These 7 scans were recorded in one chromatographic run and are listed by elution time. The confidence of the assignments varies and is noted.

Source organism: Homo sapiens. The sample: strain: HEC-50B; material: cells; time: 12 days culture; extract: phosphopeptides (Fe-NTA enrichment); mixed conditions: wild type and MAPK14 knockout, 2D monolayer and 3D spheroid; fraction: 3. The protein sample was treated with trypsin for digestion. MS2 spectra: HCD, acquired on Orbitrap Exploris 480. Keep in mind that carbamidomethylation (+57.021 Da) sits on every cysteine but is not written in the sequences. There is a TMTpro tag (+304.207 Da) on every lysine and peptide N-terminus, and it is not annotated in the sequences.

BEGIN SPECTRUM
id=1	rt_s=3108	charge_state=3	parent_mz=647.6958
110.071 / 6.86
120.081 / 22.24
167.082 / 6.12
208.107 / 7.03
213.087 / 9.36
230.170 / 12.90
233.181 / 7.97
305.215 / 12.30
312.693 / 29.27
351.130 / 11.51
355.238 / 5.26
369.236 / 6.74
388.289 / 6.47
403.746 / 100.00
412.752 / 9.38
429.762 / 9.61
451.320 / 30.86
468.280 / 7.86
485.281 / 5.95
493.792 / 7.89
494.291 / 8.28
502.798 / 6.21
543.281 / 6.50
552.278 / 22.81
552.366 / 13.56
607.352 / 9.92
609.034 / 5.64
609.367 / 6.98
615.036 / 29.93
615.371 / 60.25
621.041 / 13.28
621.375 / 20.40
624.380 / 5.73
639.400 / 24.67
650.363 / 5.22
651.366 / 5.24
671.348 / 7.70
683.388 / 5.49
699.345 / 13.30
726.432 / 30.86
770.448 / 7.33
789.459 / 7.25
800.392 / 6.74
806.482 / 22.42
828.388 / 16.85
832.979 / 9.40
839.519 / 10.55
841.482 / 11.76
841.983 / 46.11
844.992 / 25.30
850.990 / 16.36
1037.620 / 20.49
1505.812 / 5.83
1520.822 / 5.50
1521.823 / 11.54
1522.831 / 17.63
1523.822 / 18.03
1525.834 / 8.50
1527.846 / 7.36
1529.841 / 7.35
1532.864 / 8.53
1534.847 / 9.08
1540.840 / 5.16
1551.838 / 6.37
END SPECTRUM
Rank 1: YRLS(ph)PTLSSTK (0.99)
Modifications: phosphorylation on S4; Protein match: Microcephalin (MCPH1, Q8NEM0); Protein positions: 330-340
Annotation: {"305.215": "cleaved tag", "312.693": "b2^2", "369.236": "b3^2", "403.746": "b4-H3PO4^2", "451.320": "y1", "468.280": "b1", "502.798": "b6-H3PO4^2", "552.366": "y2", "607.352": "b2-NH3", "615.036": "prec-H3PO4^3", "615.371": "prec-H3PO4^3 13C", "624.380": "b2", "639.400": "y3", "726.432": "y4", "806.482": "b4-H3PO4", "839.519": "y5", "1037.620": "y7"}

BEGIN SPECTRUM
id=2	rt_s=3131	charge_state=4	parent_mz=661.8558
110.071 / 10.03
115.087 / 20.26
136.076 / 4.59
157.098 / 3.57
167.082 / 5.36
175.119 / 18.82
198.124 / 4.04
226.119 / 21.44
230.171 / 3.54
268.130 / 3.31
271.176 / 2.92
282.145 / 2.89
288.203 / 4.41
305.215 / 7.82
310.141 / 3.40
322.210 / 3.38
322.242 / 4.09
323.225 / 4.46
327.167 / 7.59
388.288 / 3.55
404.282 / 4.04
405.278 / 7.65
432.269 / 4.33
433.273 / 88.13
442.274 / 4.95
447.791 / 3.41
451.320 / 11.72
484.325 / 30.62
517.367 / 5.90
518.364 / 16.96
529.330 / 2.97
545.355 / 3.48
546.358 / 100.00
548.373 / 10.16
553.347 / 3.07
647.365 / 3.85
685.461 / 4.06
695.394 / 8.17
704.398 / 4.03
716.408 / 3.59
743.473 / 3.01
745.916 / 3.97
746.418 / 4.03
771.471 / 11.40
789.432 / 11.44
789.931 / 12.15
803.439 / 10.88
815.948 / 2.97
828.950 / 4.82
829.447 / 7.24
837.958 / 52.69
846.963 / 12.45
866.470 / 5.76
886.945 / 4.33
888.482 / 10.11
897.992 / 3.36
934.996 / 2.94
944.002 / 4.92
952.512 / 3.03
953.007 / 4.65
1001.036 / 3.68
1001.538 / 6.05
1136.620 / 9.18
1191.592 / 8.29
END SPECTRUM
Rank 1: QLPQTPSTPRPHVSYS(ph)PVIR (0.95)
Modifications: phosphorylation on S16; Protein match: Voltage-dependent P/Q-type calcium channel subunit alpha-1A (CACNA1A, O00555); Protein positions: 2285-2304
Annotation: {"110.071": "imm H", "136.076": "imm Y", "175.119": "y1", "198.124": "internal PQ-CO", "226.119": "internal PQ", "271.176": "y2-NH3", "288.203": "y2", "305.215": "cleaved tag", "327.167": "internal PQT", "405.278": "a1", "433.273": "b1", "484.325": "y4", "518.364": "a2", "529.330": "b2-NH3", "546.358": "b2", "553.347": "y5-H3PO4", "695.394": "y12-H3PO4^2", "716.408": "y6-H3PO4", "743.473": "a4", "745.916": "b11-NH3^2", "746.418": "b11-NH3^2 13C", "771.471": "b4", "789.432": "y14-H3PO4^2", "789.931": "y14-H3PO4^2 13C", "803.439": "y7-H3PO4", "837.958": "y15-H3PO4^2", "886.945": "y15^2", "888.482": "y16-H3PO4^2", "952.512": "y17-H3PO4^2", "953.007": "y17-H3PO4^2 13C", "1001.036": "y18-H3PO4^2", "1001.538": "y18-H3PO4^2 13C", "1136.620": "y10-H3PO4"}

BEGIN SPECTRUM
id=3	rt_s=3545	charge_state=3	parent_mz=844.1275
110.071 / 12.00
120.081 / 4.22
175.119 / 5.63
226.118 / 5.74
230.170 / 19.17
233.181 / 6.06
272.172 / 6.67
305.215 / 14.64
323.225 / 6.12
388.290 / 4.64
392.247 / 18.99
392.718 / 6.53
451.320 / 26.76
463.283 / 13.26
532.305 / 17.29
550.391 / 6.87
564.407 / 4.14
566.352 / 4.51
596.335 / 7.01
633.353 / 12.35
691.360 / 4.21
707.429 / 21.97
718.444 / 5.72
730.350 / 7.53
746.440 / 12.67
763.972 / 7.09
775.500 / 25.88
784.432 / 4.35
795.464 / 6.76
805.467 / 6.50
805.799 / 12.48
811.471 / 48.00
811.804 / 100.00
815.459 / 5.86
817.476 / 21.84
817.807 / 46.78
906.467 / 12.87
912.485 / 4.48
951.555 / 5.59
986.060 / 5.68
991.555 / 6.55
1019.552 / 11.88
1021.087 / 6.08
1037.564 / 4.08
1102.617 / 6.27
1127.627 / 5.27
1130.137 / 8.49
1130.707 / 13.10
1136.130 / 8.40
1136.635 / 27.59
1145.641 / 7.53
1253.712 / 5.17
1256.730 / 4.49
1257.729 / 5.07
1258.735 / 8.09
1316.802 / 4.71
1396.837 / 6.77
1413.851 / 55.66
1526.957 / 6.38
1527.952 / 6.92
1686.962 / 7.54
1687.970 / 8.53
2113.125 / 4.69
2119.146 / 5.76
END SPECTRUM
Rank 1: SAS(ph)TLCLPSVGAARPQVK (0.80); or SAST(ph)LCLPSVGAARPQVK (0.20)
Positional isomers that this scan does not fully resolve.
Annotation (first sequence): {"226.118": "internal PQ", "305.215": "cleaved tag", "392.247": "b1", "451.320": "y1", "463.283": "b2", "532.305": "b3-H3PO4", "550.391": "y2", "633.353": "b4-H3PO4", "707.429": "y11^2", "746.440": "b5-H3PO4", "763.972": "y12^2", "775.500": "y4", "811.471": "prec-H3PO4^3", "811.804": "prec-H3PO4^3 13C", "906.467": "b6-H3PO4", "991.555": "b17-H3PO4^2", "1019.552": "b7-H3PO4", "1021.087": "y17-H3PO4^2", "1130.707": "y8", "1316.802": "y10", "1396.837": "y11-NH3", "1413.851": "y11", "1686.962": "y13", "1687.970": "y13 13C"}

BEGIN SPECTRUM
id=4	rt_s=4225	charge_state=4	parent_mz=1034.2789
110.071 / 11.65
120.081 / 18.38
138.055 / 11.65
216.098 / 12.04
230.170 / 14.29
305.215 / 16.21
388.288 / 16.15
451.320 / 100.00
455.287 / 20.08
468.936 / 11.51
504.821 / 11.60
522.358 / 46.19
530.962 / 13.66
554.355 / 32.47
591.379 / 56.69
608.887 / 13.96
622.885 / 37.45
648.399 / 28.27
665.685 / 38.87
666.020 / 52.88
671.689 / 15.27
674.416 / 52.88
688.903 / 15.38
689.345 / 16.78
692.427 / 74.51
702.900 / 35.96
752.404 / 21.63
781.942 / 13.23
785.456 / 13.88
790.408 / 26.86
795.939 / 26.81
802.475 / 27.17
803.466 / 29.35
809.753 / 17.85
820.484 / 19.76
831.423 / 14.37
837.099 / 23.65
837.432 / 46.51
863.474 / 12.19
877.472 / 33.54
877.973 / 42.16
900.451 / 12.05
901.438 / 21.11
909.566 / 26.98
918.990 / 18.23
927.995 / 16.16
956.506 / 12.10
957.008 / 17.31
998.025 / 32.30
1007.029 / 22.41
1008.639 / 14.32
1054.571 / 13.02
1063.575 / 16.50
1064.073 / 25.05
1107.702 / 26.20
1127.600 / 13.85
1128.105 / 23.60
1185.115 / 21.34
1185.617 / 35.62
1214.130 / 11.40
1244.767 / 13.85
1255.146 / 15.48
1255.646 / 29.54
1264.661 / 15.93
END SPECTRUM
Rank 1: KGDVVHCWYTGTLQDGTVFDTNIQTS(ph)AK (0.99)
Modifications: phosphorylation on S26; Protein match: Peptidyl-prolyl cis-trans isomerase FKBP3 (FKBP3, Q00688); Protein positions: 127-154
Annotation: {"110.071": "imm H", "120.081": "imm F", "216.098": "internal TN", "305.215": "cleaved tag", "451.320": "y1", "455.287": "b3^2", "468.936": "b7^3", "504.821": "b4^2", "522.358": "y2", "530.962": "b8^3", "554.355": "b5^2", "591.379": "y3-H3PO4", "622.885": "b6^2", "671.689": "b12^3", "692.427": "y4-H3PO4", "702.900": "b7^2", "790.408": "y4", "795.939": "b8^2", "820.484": "y5-H3PO4", "877.472": "b9^2", "877.973": "b9^2 13C", "900.451": "y5-H2O", "901.438": "y5-NH3", "909.566": "b3", "918.990": "b10-H2O^2", "927.995": "b10^2", "956.506": "b11^2", "957.008": "b11^2 13C", "998.025": "b12-H2O^2", "1007.029": "b12^2", "1008.639": "b4", "1054.571": "b13-H2O^2", "1063.575": "b13^2", "1064.073": "b13^2 13C", "1107.702": "b5", "1127.600": "b14^2", "1128.105": "b14^2 13C", "1185.115": "b15^2", "1185.617": "b15^2 13C", "1244.767": "b6", "1255.146": "b17-H2O^2", "1255.646": "b17-NH3^2"}

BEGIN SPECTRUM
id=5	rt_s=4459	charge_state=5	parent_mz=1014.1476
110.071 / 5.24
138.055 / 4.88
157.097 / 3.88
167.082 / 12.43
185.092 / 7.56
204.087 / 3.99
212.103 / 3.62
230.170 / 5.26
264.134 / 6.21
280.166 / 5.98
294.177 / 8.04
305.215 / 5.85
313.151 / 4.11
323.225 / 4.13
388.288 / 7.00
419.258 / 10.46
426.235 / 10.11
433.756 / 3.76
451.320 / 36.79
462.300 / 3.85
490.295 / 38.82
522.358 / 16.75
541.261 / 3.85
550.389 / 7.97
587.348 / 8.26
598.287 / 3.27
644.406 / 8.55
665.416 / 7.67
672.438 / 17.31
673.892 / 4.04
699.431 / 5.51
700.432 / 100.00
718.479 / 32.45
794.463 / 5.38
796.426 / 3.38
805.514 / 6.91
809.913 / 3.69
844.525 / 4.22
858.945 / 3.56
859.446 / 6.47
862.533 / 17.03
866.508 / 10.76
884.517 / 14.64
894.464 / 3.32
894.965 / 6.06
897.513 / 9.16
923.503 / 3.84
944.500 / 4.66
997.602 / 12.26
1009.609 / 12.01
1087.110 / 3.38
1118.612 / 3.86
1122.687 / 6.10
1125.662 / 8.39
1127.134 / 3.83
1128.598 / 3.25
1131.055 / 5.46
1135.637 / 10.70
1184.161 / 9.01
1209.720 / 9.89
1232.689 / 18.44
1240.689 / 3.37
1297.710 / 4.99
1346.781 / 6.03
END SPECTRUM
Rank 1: NAPLPSLQNGPNTPNKPSS(ph)PPPPQQFVVQHSLFGSPVAK (0.60); or NAPLPSLQNGPNT(ph)PNKPSSPPPPQQFVVQHSLFGSPVAK (0.25); or NAPLPSLQNGPNTPNKPS(ph)SPPPPQQFVVQHSLFGSPVAK (0.10)
Positional isomers that this scan does not fully resolve.
Protein match: Myocardin-related transcription factor B (MRTFB, Q9ULH7); Protein positions: 829-867
Annotation (first sequence): {"110.071": "imm H", "157.097": "internal PS-CO", "167.082": "internal PS-H2O", "185.092": "internal PS", "212.103": "internal PN", "305.215": "cleaved tag", "313.151": "internal PNT", "419.258": "b1", "426.235": "internal PSLQ", "451.320": "y1", "462.300": "a2", "490.295": "b2", "522.358": "y2", "587.348": "b3", "644.406": "internal PNK", "672.438": "a4", "673.892": "y10^2", "700.432": "b4", "718.479": "y4", "805.514": "y5", "844.525": "y6-H2O", "862.533": "y6", "866.508": "b6-H2O", "884.517": "b6", "997.602": "b7", "1009.609": "y7", "1087.110": "y17^2", "1122.687": "y8", "1125.662": "b8", "1135.637": "y18^2", "1184.161": "y19^2", "1209.720": "y9", "1232.689": "y20^2", "1346.781": "y10"}

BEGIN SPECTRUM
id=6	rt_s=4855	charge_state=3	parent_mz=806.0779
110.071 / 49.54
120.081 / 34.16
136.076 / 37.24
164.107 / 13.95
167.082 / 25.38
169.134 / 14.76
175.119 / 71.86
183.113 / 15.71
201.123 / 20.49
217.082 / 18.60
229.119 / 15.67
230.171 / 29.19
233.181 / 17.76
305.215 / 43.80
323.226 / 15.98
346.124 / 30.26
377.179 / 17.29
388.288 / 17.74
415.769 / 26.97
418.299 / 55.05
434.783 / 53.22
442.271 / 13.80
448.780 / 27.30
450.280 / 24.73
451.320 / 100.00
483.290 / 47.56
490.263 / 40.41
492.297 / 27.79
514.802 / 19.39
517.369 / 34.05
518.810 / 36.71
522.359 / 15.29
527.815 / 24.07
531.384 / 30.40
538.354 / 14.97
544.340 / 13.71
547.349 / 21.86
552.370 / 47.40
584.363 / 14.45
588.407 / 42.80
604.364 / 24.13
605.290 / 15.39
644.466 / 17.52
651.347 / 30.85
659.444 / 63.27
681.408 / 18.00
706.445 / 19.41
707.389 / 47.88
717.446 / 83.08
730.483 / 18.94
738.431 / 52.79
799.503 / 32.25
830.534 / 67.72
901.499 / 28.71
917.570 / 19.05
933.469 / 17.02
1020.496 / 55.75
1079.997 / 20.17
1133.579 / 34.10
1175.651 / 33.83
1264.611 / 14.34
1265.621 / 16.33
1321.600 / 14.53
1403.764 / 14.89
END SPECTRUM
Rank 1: LVAAAS(ph)PSAMLSQSLDLSDR (0.98)
Modifications: phosphorylation on S6; Protein match: Unconventional myosin-IXb (MYO9B, Q13459); Protein positions: 1318-1337
Annotation: {"175.119": "y1", "305.215": "cleaved tag", "377.179": "y3", "418.299": "b1", "490.263": "y4", "517.369": "b2", "588.407": "b3", "605.290": "y5", "659.444": "b4", "730.483": "b5", "799.503": "b6-H3PO4", "933.469": "y8", "1020.496": "y9", "1133.579": "y10", "1264.611": "y11", "1265.621": "b10-H2O"}

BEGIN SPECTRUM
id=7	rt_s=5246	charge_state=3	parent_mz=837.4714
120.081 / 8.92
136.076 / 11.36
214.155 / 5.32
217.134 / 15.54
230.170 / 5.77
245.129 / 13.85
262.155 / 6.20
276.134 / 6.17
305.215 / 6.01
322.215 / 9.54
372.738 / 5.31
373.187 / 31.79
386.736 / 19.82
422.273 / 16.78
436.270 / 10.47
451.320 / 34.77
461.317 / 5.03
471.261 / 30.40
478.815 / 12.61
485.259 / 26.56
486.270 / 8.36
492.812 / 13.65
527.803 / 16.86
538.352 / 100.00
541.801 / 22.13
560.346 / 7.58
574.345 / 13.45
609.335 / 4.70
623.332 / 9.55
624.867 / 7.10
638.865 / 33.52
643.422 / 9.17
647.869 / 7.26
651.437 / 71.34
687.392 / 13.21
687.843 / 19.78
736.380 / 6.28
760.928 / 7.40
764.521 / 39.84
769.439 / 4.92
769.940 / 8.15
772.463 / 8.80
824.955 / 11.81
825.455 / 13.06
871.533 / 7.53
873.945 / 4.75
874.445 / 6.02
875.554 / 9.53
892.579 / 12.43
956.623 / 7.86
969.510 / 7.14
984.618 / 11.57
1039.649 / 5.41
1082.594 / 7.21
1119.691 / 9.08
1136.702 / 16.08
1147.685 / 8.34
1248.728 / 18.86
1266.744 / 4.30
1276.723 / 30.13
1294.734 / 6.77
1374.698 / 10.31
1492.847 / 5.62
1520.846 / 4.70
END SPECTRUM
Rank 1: RLS(ph)EVIYEPFQLLSK (0.99)
Modifications: phosphorylation on S3; Protein match: Testis-expressed protein 2 (TEX2, Q8IWB9); Protein positions: 293-307
Annotation: {"120.081": "imm F", "136.076": "imm Y", "217.134": "internal PF-CO", "245.129": "internal PF", "276.134": "internal FQ", "305.215": "cleaved tag", "322.215": "b3-H3PO4^2", "373.187": "internal PFQ", "386.736": "b4-H3PO4^2", "436.270": "b5-H3PO4^2", "451.320": "y1", "461.317": "b1", "485.259": "b5^2", "486.270": "internal PFQL", "492.812": "b6-H3PO4^2", "538.352": "y2", "541.801": "b6^2", "560.346": "y7-NH3^2", "574.345": "b7-H3PO4^2", "623.332": "b7^2", "624.867": "y8-NH3^2", "638.865": "b8-H3PO4^2", "643.422": "b3-H3PO4", "651.437": "y3", "687.392": "b9-H3PO4^2", "736.380": "b9^2", "760.928": "b10-H3PO4^2", "764.521": "y4", "772.463": "b4-H3PO4", "824.955": "b11-H3PO4^2", "825.455": "b11-H3PO4^2 13C", "871.533": "b5-H3PO4", "873.945": "b11^2", "874.445": "b11^2 13C", "875.554": "y5-NH3", "892.579": "y5", "969.510": "b5", "984.618": "b6-H3PO4", "1039.649": "y6", "1082.594": "b6", "1136.702": "y7", "1147.685": "b7-H3PO4", "1248.728": "y8-NH3", "1276.723": "b8-H3PO4", "1374.698": "b8", "1520.846": "b10-H3PO4"}